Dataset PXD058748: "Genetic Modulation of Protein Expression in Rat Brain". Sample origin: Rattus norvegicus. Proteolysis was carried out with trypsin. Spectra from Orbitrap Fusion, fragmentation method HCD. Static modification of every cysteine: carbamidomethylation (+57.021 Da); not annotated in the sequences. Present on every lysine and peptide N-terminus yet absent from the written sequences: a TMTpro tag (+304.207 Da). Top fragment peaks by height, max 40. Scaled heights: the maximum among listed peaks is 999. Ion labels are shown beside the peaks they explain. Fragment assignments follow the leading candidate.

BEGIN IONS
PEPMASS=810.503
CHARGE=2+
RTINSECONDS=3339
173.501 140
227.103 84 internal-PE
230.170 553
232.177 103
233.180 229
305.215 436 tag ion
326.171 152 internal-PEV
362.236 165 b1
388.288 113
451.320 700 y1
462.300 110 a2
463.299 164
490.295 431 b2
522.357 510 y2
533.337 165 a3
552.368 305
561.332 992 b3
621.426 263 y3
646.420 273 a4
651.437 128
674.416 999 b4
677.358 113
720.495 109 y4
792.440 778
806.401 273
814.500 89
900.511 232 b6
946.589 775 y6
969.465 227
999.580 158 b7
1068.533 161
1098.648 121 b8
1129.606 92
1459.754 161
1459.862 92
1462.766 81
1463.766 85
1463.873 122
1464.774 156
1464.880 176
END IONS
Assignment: GQALPEVVAK
Confidence: 99%
Modified residues: only the fixed ones | Formula: C61[13C]14H128N14[15N]4O20 | Explained intensity: 61% | Backbone bonds with an ion: 8 of 9 | Observed mass: 1618.991 Da | Stretches of unproven order: P5-E6